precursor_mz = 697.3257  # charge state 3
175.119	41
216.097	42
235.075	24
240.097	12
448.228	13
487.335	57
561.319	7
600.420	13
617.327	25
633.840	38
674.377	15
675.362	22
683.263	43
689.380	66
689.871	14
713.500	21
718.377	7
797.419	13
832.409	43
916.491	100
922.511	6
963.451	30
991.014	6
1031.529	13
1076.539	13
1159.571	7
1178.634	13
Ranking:
- NTYGTGC[Carbamidomethyl]FLLMNTGDQAVK	fairly high
Modified residues: carbamidomethylation on C7
Elemental formula: C89H140N24O30S2
Error: -2.7 ppm
Intensity explained: 23%
Cleavages seen: 6 of 18
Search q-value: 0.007
Protein: Glycerol kinase (glpK, Q88NX8)
Organism: Pseudomonas putida
Observed mass: 2088.955 Da
Fragment ions: 617.327 y6 | 718.377 y7 +T | 832.409 y8 +N | 963.451 y9 +M | 1076.539 y10 +L | 216.097 b2 +NT

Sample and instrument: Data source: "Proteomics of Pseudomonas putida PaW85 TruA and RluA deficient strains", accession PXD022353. This sample is of Pseudomonas putida KT2440 origin. The protein sample was treated with trypsin for digestion. Instrument of acquisition: LTQ Orbitrap XL.